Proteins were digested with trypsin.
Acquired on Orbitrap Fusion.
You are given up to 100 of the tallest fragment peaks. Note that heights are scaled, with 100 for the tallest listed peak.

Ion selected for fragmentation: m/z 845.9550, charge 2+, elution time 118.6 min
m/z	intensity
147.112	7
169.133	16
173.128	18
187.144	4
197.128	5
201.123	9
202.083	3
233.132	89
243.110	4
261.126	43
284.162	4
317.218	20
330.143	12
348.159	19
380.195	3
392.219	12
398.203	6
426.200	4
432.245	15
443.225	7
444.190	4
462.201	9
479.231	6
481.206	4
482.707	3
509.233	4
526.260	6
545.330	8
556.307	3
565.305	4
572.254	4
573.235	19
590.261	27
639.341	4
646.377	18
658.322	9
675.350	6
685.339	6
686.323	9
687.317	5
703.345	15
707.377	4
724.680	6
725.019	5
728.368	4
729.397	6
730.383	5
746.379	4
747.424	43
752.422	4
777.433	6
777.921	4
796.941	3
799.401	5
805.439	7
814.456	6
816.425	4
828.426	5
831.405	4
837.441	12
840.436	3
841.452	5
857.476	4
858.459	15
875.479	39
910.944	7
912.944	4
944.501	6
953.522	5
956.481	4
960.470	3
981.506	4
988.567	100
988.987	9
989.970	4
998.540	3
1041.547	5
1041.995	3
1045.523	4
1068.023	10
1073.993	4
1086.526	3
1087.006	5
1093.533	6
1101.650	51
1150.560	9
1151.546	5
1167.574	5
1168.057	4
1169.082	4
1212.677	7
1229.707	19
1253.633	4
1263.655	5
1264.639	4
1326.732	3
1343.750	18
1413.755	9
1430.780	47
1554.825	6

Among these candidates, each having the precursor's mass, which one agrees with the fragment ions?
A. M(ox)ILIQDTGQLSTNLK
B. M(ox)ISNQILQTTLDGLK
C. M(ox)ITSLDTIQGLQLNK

B, i.e. M(ox)ISNQILQTTLDGLK. Per candidate, the matched b and y ions number 4 for A, 19 for B and 4 for C.

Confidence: confident
Ions assigned:
- 147.112: y1
- 317.218: y3
- 432.245: y4
- 545.330: y5
- 646.377: y6
- 747.424: y7
- 875.479: y8
- 988.567: y9
- 1101.650: y10
- 1229.707: y11
- 1343.750: y12
- 1430.780: y13
- 261.126: b2
- 348.159: b3
- 462.201: b4
- 590.261: b5
- 703.345: b6
- 816.425: b7
- 1045.523: b9
- 857.476: y8-H2O
- 858.459: y8-NH3
- 1212.677: y11-NH3
- 1326.732: y12-NH3
- 1413.755: y13-NH3
- 707.377: y13-NH3++
- 197.128: b2-CH4SO
- 284.162: b3-CH4SO
- 398.203: b4-CH4SO
- 444.190: b4-H2O
- 526.260: b5-CH4SO
- 572.254: b5-H2O
- 573.235: b5-NH3
- 685.339: b6-H2O
- 686.323: b6-NH3
- 799.401: b7-NH3
- 233.132: a2
- 675.350: a6
- 837.441: precursor-NH3++
- 202.083: int SN
- 243.110: int NQ
- 330.143: int SNQ
- 443.225: int ISNQ
Probable second peptide in the scan: TVAQSAGVAEEDILGHDLYLYNR, charge 3, m/z 845.42; its peaks: b2 201.123, y4 565.305, y5 728.368, y6 841.452, y7 956.481, y9 1150.560, y10 1263.655